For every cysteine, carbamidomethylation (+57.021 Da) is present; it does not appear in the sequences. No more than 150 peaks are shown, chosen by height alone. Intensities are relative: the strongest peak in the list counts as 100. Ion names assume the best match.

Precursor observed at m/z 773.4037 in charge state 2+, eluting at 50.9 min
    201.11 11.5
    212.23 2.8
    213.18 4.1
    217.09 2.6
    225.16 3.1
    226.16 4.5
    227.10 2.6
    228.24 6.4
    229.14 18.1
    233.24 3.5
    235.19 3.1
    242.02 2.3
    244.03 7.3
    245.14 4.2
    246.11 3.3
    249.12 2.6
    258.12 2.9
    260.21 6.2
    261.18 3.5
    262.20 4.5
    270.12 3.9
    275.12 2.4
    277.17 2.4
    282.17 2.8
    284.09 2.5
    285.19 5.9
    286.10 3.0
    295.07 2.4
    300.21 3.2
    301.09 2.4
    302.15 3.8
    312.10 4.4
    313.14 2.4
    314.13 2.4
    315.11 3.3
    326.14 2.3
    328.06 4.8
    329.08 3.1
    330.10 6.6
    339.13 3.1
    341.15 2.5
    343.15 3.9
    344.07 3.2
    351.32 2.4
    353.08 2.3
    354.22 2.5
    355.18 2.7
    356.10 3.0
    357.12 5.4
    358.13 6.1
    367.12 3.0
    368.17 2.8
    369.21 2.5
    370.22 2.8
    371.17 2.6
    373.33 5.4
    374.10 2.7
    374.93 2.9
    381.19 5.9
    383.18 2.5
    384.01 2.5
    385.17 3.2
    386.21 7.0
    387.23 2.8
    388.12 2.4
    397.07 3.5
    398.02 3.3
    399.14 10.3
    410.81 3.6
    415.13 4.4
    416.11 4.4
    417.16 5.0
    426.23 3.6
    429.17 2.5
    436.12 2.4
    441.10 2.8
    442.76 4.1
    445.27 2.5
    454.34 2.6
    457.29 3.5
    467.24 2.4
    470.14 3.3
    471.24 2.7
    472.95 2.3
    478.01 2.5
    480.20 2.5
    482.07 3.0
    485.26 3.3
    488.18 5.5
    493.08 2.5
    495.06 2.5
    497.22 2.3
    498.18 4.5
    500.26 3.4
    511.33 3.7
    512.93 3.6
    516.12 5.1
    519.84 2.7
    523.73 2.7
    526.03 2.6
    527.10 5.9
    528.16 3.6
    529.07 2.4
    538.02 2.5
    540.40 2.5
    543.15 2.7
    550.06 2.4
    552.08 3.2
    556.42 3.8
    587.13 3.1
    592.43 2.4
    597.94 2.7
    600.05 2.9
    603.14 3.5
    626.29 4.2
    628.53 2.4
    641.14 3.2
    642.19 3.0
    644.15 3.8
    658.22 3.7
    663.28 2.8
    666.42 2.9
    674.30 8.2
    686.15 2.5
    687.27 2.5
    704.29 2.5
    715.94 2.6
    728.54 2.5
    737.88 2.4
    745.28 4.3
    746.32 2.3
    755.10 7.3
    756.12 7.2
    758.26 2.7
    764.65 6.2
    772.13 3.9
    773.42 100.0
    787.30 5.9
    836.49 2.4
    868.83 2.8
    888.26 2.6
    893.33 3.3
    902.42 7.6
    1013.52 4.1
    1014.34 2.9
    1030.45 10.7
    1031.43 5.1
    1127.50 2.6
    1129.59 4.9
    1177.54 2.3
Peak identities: 201.11 = a2+ | 229.14 = b2+ | 260.21 = y2+ | 302.15 = a3+ | 312.10 = b3-H2O+ | 330.10 = b3+ | 373.33 = y3+ | 399.14 = b4-H2O+ | 417.16 = b4+ | 488.18 = y4+ | 498.18 = b5-H2O+ | 516.12 = b5+ | 603.14 = y5+ | 626.29 = b6-H2O+ | 644.15 = b6+ | 674.30 = y6+ | 764.65 = prec-H2O++ | 787.30 = y7+ | 902.42 = y8+ | 1030.45 = y9+ | 1031.43 = y9+ iso1 | 1129.59 = y10+
Ranked matches:
1. VETSVQDIADDLIK - near certain, 99%
Mods: none; Calculated mass: 1544.7934 Da; Error: -0.3 ppm; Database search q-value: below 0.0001; Taxon: Bacillus subtilis; Precursor neutral mass: 1544.793 Da; Order not fixed by the main ion series: V1-E2, I13-K14

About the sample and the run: The sample material stems from Bacillus subtilis subsp. subtilis NCIB 3610 = ATCC 6051 = DSM 10. Sample details: strain: NCIB 3610; material: pellicle biofilm cells; time: 32 h. The peptides come from proteins digested with trypsin. Peptides were fragmented with HCD. Fragments were measured at unit resolution, so match them within 0.5 m/z.